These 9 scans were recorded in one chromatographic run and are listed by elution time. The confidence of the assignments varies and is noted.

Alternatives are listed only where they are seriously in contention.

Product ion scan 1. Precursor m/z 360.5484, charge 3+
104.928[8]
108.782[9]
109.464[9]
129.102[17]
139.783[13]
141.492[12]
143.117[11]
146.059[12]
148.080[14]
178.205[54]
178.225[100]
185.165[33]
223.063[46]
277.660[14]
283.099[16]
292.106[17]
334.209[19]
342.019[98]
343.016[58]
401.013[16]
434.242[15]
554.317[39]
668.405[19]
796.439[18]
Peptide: LVAELHK[+114.0429]R
ID confidence: 80%
Not ruled out: nothing close
Fragment annotation:
ion	m/z
y3	554.317
a2	185.165
y5	796.439
y6²⁺	434.242
y3²⁺	277.660

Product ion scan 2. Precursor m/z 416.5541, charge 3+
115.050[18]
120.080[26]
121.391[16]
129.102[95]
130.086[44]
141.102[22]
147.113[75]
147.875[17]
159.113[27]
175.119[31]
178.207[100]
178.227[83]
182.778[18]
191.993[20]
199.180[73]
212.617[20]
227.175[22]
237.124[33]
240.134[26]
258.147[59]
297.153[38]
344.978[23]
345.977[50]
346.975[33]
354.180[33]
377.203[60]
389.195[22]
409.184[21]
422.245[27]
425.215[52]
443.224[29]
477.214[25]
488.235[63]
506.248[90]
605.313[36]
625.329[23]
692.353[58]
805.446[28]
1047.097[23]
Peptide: EK[+114.0429]ALSVETEK
ID confidence: 99%
Not ruled out: nothing close
Mods: a diglycine remnant of ubiquitin on K2 | Precursor error: -0.0 ppm | Backbone bonds with an ion: 6 of 9 | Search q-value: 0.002 | Species: Homo sapiens
Fragment annotation:
ion	m/z
y1-H2O	129.102
y4	506.248
y1	147.113
y4-H2O	488.235
y3	377.203
y2-H2O	258.147
y6	692.353
b3-H2O	425.215
y1-NH3	130.086
y5	605.313
b2-H2O	354.180
b3	443.224
b5-H2O	625.329

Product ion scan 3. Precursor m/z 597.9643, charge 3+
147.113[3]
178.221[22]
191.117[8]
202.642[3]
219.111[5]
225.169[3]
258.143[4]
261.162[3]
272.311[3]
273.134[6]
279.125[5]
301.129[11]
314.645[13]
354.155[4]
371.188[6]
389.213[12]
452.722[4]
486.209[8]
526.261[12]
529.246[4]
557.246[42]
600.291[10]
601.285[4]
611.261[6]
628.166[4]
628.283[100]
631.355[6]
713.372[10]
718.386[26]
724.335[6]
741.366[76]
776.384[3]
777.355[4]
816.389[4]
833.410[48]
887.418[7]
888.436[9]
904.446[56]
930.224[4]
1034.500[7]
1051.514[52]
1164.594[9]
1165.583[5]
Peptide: unassigned

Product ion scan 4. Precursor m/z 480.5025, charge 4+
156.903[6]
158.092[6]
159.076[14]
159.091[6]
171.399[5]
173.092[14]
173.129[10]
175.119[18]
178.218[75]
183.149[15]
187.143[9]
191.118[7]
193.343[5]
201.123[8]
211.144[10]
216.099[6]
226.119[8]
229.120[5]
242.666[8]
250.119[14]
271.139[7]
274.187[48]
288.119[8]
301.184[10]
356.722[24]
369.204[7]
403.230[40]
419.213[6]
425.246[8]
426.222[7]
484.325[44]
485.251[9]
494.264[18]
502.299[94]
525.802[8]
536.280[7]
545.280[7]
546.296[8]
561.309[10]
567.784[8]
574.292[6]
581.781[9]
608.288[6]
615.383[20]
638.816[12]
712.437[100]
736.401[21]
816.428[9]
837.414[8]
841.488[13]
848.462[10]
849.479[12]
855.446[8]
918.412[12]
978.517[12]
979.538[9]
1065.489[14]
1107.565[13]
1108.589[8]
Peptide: AAFSKDESK[+114.0429]EPIVEVR
ID confidence: 50%
Not ruled out: AAFSK[+114.0429]DESKEPIVEVR, 35%
Species: Homo sapiens
Fragment annotation, taking the likeliest candidate:
ion	m/z
y6	712.437
y4	502.299
y2	274.187
y3	403.230
y6²⁺	356.722
y5	615.383
y1	175.119
y1-NH3	158.092

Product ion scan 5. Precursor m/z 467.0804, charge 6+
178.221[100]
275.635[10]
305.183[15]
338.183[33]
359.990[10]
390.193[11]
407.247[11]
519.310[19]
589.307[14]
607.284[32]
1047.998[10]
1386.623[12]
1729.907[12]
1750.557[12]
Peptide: SVHKVEPITK[+114.0429]HIGLVYSGMGPDYR
ID confidence: 40%
Not ruled out: SVHK[+114.0429]VEPITKHIGLVYSGMGPDYR, 20%
Fragment annotation, taking the likeliest candidate:
ion	m/z
y2	338.183
y5	607.284
y4²⁺	275.635

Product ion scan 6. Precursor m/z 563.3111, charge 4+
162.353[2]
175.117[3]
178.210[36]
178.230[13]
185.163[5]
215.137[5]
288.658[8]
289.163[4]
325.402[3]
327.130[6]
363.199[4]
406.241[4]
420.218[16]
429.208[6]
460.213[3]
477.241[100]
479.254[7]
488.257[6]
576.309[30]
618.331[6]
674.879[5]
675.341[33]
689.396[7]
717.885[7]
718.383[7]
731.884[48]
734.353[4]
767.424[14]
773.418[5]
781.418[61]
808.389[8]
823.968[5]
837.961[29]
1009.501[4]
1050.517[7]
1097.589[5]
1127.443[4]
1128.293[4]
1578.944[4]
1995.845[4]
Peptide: DAK[+114.0429]LDKAQIHDLVLVGGSTR
ID confidence: 98%
Not ruled out: nothing close
Mods: a diglycine remnant of ubiquitin on K3 | Precursor error: +1.1 ppm | Backbone bonds with an ion: 10 of 19 | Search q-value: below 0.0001 | Species: Homo sapiens
Fragment annotation:
ion	m/z
y5	477.241
b13²⁺	781.418
b12²⁺	731.884
b11²⁺	675.341
y6	576.309
b14²⁺	837.961
y4	420.218
y6²⁺	288.658
y7	689.396
b12³⁺	488.257
b3	429.208
b9	1097.589
y3	363.199
y5-NH3	460.213
y1	175.117

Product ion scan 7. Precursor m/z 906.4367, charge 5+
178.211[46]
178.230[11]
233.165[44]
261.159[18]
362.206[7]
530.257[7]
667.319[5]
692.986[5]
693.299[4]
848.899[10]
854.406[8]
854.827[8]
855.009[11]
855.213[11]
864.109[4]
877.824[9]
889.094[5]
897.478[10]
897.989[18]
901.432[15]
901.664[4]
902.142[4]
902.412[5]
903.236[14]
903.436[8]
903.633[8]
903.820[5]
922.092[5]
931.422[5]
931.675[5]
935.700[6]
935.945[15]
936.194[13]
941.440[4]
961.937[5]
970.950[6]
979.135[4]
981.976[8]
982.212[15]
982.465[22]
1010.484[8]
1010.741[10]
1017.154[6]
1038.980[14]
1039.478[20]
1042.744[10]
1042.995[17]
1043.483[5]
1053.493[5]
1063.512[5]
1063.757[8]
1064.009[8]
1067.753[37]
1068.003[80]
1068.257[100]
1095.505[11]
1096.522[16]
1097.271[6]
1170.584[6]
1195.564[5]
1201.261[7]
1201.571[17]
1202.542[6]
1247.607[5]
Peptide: FITEIWHPNVDKNGDVC[+57.0215]ISILHEPGEDKYGYEK[+114.0429]PEER
ID confidence: 55%
Not ruled out: nothing close
Fragment annotation:
ion	m/z
a2	233.165
b27³⁺	1039.478
b2	261.159
y6	901.432
y16²⁺	1038.980
y17²⁺	1095.505
y35⁵⁺	854.406
y4	530.257
b3	362.206
y19²⁺	1195.564
y15-NH3²⁺	961.937
y16³⁺	692.986

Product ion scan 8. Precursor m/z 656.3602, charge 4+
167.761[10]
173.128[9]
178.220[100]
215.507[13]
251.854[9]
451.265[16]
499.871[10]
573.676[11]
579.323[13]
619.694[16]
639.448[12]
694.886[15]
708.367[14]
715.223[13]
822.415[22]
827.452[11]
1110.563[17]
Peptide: IIHTDIK[+114.0429]PENILLSVNEQYIR
ID confidence: 90%
Not ruled out: nothing close
Mods: a diglycine remnant of ubiquitin on K7 | Precursor error: -2.3 ppm | Backbone bonds with an ion: 5 of 20 | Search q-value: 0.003 | Species: Homo sapiens
Fragment annotation:
ion	m/z
y6	822.415
y3	451.265
b11²⁺	694.886
y5	708.367
y4	579.323

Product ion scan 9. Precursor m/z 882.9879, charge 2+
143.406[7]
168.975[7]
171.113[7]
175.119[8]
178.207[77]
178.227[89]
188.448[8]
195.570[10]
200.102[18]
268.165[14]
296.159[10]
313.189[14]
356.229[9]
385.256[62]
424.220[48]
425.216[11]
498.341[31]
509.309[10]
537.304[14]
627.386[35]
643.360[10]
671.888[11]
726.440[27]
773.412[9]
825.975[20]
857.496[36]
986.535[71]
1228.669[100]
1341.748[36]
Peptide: [-17.0265]-QLAQIK[+114.0429]EMVELPLR
ID confidence: 99%
Not ruled out: nothing close
Mods: cyclisation to pyroglutamate on the N-terminus and a diglycine remnant of ubiquitin on K6 | Precursor error: +0.5 ppm | Backbone bonds with an ion: 10 of 13 | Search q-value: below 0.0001 | Species: Homo sapiens
Fragment annotation:
ion	m/z
y9	1228.669
y8	986.535
y3	385.256
b4	424.220
y10	1341.748
y7	857.496
y5	627.386
y4	498.341
y6	726.440
int AQ	200.102
b5	537.304
a3	268.165
int LAQ	313.189
b3	296.159
a5	509.309
int IK[+114.0429]	356.229
y1	175.119

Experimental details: Species of origin: Homo sapiens. Recorded for this sample: strain: HEK293T; material: cells; extract: K-ε-GG ubiquitin remnant peptide enrichment. enzyme=trypsin. The measurements used Orbitrap Fusion Lumos as the mass spectrometer and HCD for fragmentation.